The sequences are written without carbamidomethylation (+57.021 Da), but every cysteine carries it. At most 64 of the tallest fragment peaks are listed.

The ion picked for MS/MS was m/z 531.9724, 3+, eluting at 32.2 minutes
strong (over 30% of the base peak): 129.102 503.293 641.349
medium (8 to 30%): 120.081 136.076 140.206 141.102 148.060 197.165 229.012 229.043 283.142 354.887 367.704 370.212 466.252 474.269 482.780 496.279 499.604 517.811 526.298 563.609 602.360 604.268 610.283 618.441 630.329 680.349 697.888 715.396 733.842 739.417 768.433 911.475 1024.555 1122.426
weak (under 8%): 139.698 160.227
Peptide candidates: {"KAIKELGDHVTNLR": "99%"}
Monoisotopic mass: 1592.8998 Da
Mass error: -2.8 ppm
Backbone bonds with an ion: 7 of 13
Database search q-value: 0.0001
Observed mass: 1592.895 Da
Order taken from the database: K1-A2, K4-E5, G7-D8, T11-R14
Annotation: 503.293 is y4; 602.360 is y5 +V; 739.417 is y6 +H; 370.212 is y6 2+; 911.475 is y8 +GD; 1024.555 is y9 +L; 641.349 is y11 2+ +KE; 697.888 is y12 2+ +I; 526.298 is p-NH3 3+

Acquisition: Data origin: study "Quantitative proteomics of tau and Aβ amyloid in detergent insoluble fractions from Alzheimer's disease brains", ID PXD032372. The sample material stems from Homo sapiens. Digestion enzyme: Lys-N. Instrument used: Orbitrap Eclipse. Fragmentation used: HCD.